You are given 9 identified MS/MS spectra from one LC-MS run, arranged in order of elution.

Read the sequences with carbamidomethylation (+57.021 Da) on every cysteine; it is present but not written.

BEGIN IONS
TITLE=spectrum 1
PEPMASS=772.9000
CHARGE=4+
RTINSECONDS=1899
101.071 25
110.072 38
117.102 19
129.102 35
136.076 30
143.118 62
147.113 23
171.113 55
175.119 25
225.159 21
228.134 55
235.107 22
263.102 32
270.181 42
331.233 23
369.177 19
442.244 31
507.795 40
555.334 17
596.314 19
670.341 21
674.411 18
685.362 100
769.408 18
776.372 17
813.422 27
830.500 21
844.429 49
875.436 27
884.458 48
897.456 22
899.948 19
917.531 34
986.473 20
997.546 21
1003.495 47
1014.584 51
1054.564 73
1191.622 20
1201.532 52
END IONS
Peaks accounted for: 175.119 = y1, 685.362 = y6, 813.422 = y7, 884.458 = y8, 997.546 = y9, 1054.564 = y10, 1191.622 = y11, 596.314 = y11++, 844.429 = y16++, 897.456 = y26+++, 171.113 = b2, 270.181 = b3, 1003.495 = b10, 899.948 = y17-NH3++, 986.473 = b10-NH3, 143.118 = a2, 228.134 = internal VQ, 369.177 = internal PGVD, 101.071 = Imm-Q, 110.072 = Imm-H
Possible sequences:
- GLVQPGADQHGLVQPGVDQHGLAQPGEVQR isolated at M+1 | high
PTMs: none | Elemental formula: C132H211N43O43 | Monoisotopic mass: 3086.5646 Da

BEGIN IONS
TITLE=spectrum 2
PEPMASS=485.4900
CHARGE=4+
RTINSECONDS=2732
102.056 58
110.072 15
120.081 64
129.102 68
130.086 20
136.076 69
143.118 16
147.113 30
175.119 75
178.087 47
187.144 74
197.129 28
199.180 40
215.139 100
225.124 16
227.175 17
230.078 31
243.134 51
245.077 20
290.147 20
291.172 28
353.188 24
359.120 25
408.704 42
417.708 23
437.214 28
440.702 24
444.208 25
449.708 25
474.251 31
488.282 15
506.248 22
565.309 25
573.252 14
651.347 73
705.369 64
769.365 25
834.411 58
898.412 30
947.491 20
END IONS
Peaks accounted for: 175.119 = y1, 290.147 = y2, 437.214 = y3, 565.309 = y4, 769.365 = y6, 898.412 = y7, 449.708 = y7++, 506.248 = y8++, 215.139 = b2, 444.208 = b4, 573.252 = b5, 705.369 = y6-CH4SO, 834.411 = y7-CH4SO, 417.708 = y7-CH4SO++, 440.702 = y7-H2O++, 947.491 = y8-CH4SO, 474.251 = y8-CH4SO++, 197.129 = b2-H2O, 187.144 = a2, 359.120 = internal NDE, 102.056 = Imm-E, 120.081 = Imm-F
Possible sequences:
- TLNDELEIIEGM(ox)KFDR | high
PTMs: oxidation on M12 | Elemental formula: C83H135N21O30S | Monoisotopic mass: 1937.9404 Da

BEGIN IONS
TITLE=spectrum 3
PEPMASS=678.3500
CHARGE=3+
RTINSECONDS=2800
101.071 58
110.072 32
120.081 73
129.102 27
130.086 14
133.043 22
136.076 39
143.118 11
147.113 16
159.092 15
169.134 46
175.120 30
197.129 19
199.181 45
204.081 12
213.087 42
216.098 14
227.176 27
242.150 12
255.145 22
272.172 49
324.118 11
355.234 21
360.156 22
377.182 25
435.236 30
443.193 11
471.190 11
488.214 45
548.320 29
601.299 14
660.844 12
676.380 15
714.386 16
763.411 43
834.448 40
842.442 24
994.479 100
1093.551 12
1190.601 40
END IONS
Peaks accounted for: 175.120 = y1, 272.172 = y2, 435.236 = y3, 548.320 = y4, 676.380 = y5, 763.411 = y6, 834.448 = y7, 994.479 = y8, 1093.551 = y9, 1190.601 = y10, 227.176 = b2, 355.234 = b3, 714.386 = b6, 842.442 = b7, 255.145 = y2-NH3, 199.181 = a2, 169.134 = internal PV-CO, 197.129 = internal PV, 213.087 = internal PD, 216.098 = internal SQ, 242.150 = internal LQ, 360.156 = internal PDF, 488.214 = internal QPDF, 101.071 = Imm-Q, 120.081 = Imm-F, 133.043 = Imm-C(cam), 136.076 = Imm-Y
Possible sequences:
- LLQPDFQPVCASQLYPR isolated at M+1 | high
PTMs: only the fixed ones | Elemental formula: C92H142N24O26S | Monoisotopic mass: 2031.0248 Da

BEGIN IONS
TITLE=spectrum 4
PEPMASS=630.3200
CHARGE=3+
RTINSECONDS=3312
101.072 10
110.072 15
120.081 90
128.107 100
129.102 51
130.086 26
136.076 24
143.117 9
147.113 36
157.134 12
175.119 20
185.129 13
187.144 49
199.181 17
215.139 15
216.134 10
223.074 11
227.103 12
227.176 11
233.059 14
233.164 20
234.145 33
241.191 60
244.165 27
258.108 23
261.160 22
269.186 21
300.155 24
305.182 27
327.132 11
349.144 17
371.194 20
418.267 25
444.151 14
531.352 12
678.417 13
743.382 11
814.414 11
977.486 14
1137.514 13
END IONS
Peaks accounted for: 147.113 = y1, 244.165 = y2, 743.382 = y6, 814.414 = y7, 977.486 = y8, 1137.514 = y9, 269.186 = b2, 129.102 = y1-H2O, 130.086 = y1-NH3, 128.107 = a1, 241.191 = a2, 157.134 = internal LA-CO, 185.129 = internal LA, 199.181 = internal IL-CO, 227.176 = internal IL, 258.108 = internal ADA, 300.155 = internal LAD, 371.194 = internal LADA, 110.072 = Imm-H, 120.081 = Imm-F, 136.076 = Imm-Y
Possible sequences:
- (ac)-LILADALCYAHTFNPK | high
PTMs: acetylation on the N-terminus | Elemental formula: C87H133N21O24S | Monoisotopic mass: 1887.9553 Da

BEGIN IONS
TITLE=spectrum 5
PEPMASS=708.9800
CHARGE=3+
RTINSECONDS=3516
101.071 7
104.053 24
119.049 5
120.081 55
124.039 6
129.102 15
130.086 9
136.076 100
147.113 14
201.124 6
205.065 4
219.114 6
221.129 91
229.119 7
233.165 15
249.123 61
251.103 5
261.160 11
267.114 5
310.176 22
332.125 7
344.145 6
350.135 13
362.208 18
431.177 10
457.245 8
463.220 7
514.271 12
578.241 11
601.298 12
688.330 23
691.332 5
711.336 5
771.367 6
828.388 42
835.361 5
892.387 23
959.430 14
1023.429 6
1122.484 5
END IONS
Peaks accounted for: 147.113 = y1, 310.176 = y2, 457.245 = y3, 514.271 = y4, 601.298 = y5, 688.330 = y6, 835.361 = y7, 892.387 = y8, 1023.429 = y9, 249.123 = b2, 362.208 = b3, 711.336 = b6, 129.102 = y1-H2O, 130.086 = y1-NH3, 771.367 = y7-CH4SO, 828.388 = y8-CH4SO, 959.430 = y9-CH4SO, 221.129 = a2, 201.124 = internal DL-CO, 205.065 = internal GM(ox), 229.119 = internal DL, 233.165 = internal FI-CO, 261.160 = internal FI, 332.125 = internal FSD-H2O, 344.145 = internal DLD, 350.135 = internal FSD, 431.177 = internal SDLD, 463.220 = internal IFSD, 104.053 = Imm-M, 120.081 = Imm-F, 136.076 = Imm-Y
Possible sequences:
- TFIFSDLDYMGM(ox)SSGFYK | very high
PTMs: oxidation on M12 | Elemental formula: C98H137N19O30S2 | Monoisotopic mass: 2123.9220 Da

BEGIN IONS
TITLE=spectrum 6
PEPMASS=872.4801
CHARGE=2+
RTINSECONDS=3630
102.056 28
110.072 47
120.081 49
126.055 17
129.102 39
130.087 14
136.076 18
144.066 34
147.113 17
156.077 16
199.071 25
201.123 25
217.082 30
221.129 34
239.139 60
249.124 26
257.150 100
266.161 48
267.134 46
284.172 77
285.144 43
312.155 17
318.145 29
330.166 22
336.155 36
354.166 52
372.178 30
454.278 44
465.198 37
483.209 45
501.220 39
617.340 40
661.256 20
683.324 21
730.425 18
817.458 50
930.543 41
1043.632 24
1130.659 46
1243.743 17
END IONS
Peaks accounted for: 147.113 = y1, 284.172 = y2, 454.278 = y4, 617.340 = y5, 730.425 = y6, 817.458 = y7, 930.543 = y8, 1043.632 = y9, 1130.659 = y10, 1243.743 = y11, 285.144 = b2, 372.178 = b3, 501.220 = b4, 129.102 = y1-H2O, 130.087 = y1-NH3, 266.161 = y2-H2O, 267.134 = b2-H2O, 354.166 = b3-H2O, 483.209 = b4-H2O, 683.324 = b6-H2O, 144.066 = a1, 257.150 = a2, 199.071 = internal SE-H2O, 201.123 = internal LS, 217.082 = internal SE, 312.155 = internal LSE-H2O, 330.166 = internal LSE, 102.056 = Imm-E, 110.072 = Imm-H, 136.076 = Imm-Y
Possible sequences:
- (ac)-ELSELSLLSLYGIHK | very high
PTMs: acetylation on the N-terminus | Elemental formula: C80H130N18O25 | Monoisotopic mass: 1742.9455 Da

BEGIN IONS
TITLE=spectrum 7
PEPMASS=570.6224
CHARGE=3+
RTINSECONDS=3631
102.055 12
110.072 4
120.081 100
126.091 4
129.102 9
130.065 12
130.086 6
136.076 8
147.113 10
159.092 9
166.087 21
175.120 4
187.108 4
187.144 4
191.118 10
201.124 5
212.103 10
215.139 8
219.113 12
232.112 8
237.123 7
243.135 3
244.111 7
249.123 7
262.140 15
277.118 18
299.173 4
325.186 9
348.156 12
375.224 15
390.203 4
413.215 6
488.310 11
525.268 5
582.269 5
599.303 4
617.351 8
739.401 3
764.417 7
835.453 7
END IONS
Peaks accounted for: 147.113 = y1, 262.140 = y2, 375.224 = y3, 488.310 = y4, 617.351 = y5, 764.417 = y6, 835.453 = y7, 299.173 = b2, 413.215 = b3, 599.303 = b4, 129.102 = y1-H2O, 130.086 = y1-NH3, 582.269 = b4-NH3, 191.118 = internal AF-CO, 215.139 = internal EI-CO, 219.113 = internal AF, 243.135 = internal EI, 249.123 = internal FE-CO, 277.118 = internal FE, 348.156 = internal FEA, 390.203 = internal FEI, 102.055 = Imm-E, 120.081 = Imm-F, 159.092 = Imm-W
Possible sequences:
- (ac)-KQNWFEAFEILDK | very high
PTMs: acetylation on the N-terminus | Elemental formula: C81H116N18O23 | Monoisotopic mass: 1708.8461 Da

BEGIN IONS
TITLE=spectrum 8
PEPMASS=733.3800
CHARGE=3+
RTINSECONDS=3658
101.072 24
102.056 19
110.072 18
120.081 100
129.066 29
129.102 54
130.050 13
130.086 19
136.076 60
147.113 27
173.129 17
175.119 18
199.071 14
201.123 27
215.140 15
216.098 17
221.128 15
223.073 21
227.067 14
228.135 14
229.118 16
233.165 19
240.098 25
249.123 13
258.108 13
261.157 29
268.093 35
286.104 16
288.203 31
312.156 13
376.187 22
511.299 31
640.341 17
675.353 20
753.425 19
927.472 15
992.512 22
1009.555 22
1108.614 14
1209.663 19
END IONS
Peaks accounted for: 147.113 = y1, 261.157 = y2, 511.299 = y4, 640.341 = y5, 753.425 = y6, 1009.555 = y8, 1108.614 = y9, 1209.663 = y10, 286.104 = b2, 129.102 = y1-H2O, 130.086 = y1-NH3, 992.512 = y8-NH3, 268.093 = b2-H2O, 129.066 = a1, 258.108 = a2, 173.129 = internal TV-CO, 201.123 = internal TV, 215.140 = internal LT, 216.098 = internal NT, 221.128 = internal TF-CO, 228.135 = internal VQ, 229.118 = internal LD, 249.123 = internal TF, 376.187 = internal FLD, 101.072 = Imm-Q, 102.056 = Imm-E, 110.072 = Imm-H, 120.081 = Imm-F
Possible sequences:
- (ac)-NENTFLDLTVQQIEHLNK | high
PTMs: acetylation on the N-terminus | Elemental formula: C96H152N26O33 | Monoisotopic mass: 2197.1015 Da

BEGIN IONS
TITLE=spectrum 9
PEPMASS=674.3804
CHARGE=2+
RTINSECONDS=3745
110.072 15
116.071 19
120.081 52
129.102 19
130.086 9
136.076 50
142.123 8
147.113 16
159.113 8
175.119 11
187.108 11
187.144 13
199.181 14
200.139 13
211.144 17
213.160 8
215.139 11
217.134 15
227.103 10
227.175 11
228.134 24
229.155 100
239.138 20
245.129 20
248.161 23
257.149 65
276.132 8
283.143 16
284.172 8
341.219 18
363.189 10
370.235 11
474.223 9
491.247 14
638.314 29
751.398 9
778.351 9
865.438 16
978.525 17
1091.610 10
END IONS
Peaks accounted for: 147.113 = y1, 248.161 = y2, 363.189 = y3, 491.247 = y4, 638.314 = y5, 751.398 = y6, 865.438 = y7, 978.525 = y8, 1091.610 = y9, 257.149 = b2, 370.235 = b3, 129.102 = y1-H2O, 130.086 = y1-NH3, 474.223 = y4-NH3, 239.138 = b2-H2O, 116.071 = a1, 229.155 = a2, 199.181 = internal LL-CO, 200.139 = internal LN-CO, 227.175 = internal LL, 228.134 = internal LN, 276.132 = internal FQ, 341.219 = internal LLN, 120.081 = Imm-F
Possible sequences:
- (ac)-TLLLNIFQDTK | very high
PTMs: acetylation on the N-terminus | Elemental formula: C62H102N14O19 | Monoisotopic mass: 1346.7446 Da

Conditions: Source organism: Homo sapiens. Conditions of this sample: material: ejaculated spermatozoa. The peptides result from digestion with trypsin. Fragmentation was carried out by HCD.